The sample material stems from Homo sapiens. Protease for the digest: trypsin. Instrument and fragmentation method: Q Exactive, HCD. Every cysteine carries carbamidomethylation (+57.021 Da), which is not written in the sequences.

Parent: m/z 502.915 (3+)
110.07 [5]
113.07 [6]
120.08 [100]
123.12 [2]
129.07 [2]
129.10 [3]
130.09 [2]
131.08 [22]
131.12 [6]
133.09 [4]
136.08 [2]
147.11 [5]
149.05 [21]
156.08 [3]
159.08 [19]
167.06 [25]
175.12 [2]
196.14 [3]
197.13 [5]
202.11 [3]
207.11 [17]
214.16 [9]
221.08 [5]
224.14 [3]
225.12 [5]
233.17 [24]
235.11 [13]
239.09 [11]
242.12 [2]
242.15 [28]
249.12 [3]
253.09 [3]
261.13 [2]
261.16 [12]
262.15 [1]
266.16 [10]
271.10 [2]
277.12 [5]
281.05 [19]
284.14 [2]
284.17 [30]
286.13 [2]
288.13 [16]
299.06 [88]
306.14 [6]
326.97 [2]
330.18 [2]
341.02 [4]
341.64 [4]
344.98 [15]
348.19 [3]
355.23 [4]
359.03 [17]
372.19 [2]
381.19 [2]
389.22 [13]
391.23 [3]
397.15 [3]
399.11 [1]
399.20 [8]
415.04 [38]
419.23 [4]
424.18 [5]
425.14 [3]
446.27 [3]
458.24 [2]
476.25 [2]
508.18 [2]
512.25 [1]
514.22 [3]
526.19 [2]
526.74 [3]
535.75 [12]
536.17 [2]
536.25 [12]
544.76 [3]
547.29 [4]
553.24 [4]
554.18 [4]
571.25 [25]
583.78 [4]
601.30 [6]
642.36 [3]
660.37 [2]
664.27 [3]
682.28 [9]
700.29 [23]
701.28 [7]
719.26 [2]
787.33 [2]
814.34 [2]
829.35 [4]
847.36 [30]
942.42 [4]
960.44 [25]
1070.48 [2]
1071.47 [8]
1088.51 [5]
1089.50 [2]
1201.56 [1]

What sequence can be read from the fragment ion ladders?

Converting the precursor at m/z 502.915 (3+) to neutral mass gives 1505.723 Da.

y series, C-terminal end first, starting from the mass of water plus a proton (19.018):
y1 147.11: +128.09 = K
y2 284.17: +137.06 = H
y3 399.20: +115.03 = D
y4 514.22: +115.02 = D
y5 571.25: +57.03 = G
y6 700.29: +129.04 = E
y7 847.36: +147.07 = F
y8 960.44: +113.08 = L/I
Interval from the last y ion to the full peptide (MH+): 546.29 = residues not identified by this step

Reading the b ions from the N-terminus, with a proton (1.007) as the start:
b2 159.08: +158.07 = a gap (could be A + S, or G + T, in either order)
b3 306.14: +147.06 = F
b4 419.23: +113.09 = L/I
b5 547.29: +128.06 = Q
b6 660.37: +113.08 = L/I

Combined: [158.07 Da]FLQLFEGDDHK. These steps give only the mass of each gap. L = Leu or Ile.

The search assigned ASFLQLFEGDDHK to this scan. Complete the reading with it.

158.07: AS, 158.069 by calculation
Whole peptide: calculated 1505.715 Da, measured 1505.723.

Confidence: very high, 99%
Peak assignments: 110.07 [imm. H], 120.08 [imm. F], 129.10 [y1-H2O], 130.09 [y1-NH3], 131.08 [a2], 147.11 [y1], 159.08 [b2], 207.11 [SF-CO internal], 214.16 [LQ-CO internal], 233.17 [FL-CO internal], 235.11 [SF internal], 242.15 [LQ internal], 253.09 [DH internal], 261.16 [FL internal], 266.16 [y2-H2O], 277.12 [y5-H2O 2+], 284.17 [y2], 286.13 [y5 2+], 288.13 [b3-H2O], 306.14 [b3], 330.18 [SFL-H2O internal], 341.64 [y6-H2O 2+], 348.19 [SFL internal], 355.23 [LQL internal], 381.19 [y3-H2O], 389.22 [FLQ internal], 391.23 [a4], 399.20 [y3], 419.23 [b4], 424.18 [y7 2+], 425.14 [GDDH internal], 476.25 [SFLQ internal], 514.22 [y4], 535.75 [y9-H2O 2+], 536.25 [y9-NH3 2+], 544.76 [y9 2+], 547.29 [b5], 553.24 [y5-H2O], 571.25 [y5], 601.30 [y10 2+], 642.36 [b6-H2O], 660.37 [b6], 682.28 [y6-H2O], 700.29 [y6], 829.35 [y7-H2O], 847.36 [y7], 960.44 [y8], 1070.48 [y9-H2O], 1071.47 [y9-NH3]